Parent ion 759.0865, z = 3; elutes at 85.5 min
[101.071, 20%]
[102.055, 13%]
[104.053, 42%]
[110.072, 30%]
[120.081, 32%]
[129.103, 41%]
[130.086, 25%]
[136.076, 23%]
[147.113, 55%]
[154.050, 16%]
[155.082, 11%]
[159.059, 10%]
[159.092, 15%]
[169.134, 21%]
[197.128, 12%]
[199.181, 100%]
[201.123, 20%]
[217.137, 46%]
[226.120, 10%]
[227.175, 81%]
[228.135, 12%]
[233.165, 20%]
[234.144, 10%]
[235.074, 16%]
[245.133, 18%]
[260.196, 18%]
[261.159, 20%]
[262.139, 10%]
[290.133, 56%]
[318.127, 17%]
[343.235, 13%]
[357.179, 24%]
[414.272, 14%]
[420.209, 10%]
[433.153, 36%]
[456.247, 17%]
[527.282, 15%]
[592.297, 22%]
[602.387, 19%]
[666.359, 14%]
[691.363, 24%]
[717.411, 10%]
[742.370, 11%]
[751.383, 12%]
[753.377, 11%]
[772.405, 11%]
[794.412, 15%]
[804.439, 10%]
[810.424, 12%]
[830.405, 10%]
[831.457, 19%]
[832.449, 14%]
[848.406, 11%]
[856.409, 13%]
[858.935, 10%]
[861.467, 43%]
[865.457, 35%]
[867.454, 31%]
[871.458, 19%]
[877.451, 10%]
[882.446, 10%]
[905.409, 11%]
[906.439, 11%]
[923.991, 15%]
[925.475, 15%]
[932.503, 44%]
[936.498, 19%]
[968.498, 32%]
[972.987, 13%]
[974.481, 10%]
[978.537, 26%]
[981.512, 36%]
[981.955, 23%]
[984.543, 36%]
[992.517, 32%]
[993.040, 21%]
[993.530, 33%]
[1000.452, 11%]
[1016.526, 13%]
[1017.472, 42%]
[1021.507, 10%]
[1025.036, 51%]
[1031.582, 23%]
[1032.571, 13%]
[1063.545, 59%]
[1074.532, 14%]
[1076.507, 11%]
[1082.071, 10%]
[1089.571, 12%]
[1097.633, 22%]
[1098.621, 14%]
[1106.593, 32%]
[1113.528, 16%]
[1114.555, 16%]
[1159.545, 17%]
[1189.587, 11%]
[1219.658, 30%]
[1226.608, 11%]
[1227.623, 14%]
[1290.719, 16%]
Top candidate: ILLSSGRDAALM[Oxidation]VTNDGATILK, 0.99
Modified residues: oxidation on M12 | Molecular formula: C97H171N27O33S | Calculated monoisotopic mass: 2274.2253 Da | Mass error: +5.4 ppm | Explained intensity: 31% | Protein's organism: Mus musculus | Stretches of unproven order: S4-A10, G17-I20
Marked peaks: 104.05 imm(M) | 129.10 y1-H2O | 130.09 y1-NH3 | 147.11 y1 | 199.18 a2 | 227.18 b2 | 260.20 y2 | 602.39 y6 | 717.41 y7 | 831.46 y8 | 932.50 y9 | 936.50 y19-CH4SO^2 | 968.50 y19^2 | 984.54 b10 | 993.04 y20-CH4SO^2 | 1016.53 y20-NH3^2 | 1025.04 y20^2 | 1031.58 y10 | 1097.63 b11
Probably co-isolated: ADIGVAMGIVGSDVSK, charge 2, m/z 759.90; its peaks: 234.14 y2 | 357.18 b4 | 456.25 b5 | 527.28 b6 | 592.30 y6 | 691.36 y7 | 861.47 y9 | 1063.55 y11

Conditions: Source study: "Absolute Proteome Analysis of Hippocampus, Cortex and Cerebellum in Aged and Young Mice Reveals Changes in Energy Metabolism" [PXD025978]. This sample is of Mus musculus origin. Recorded for this sample: strain: C57BL/10J; extract: SDS lysate, MED FASP LysC and trypsin digest. For digestion, trypsin was used. These are HCD spectra acquired on Q Exactive HF.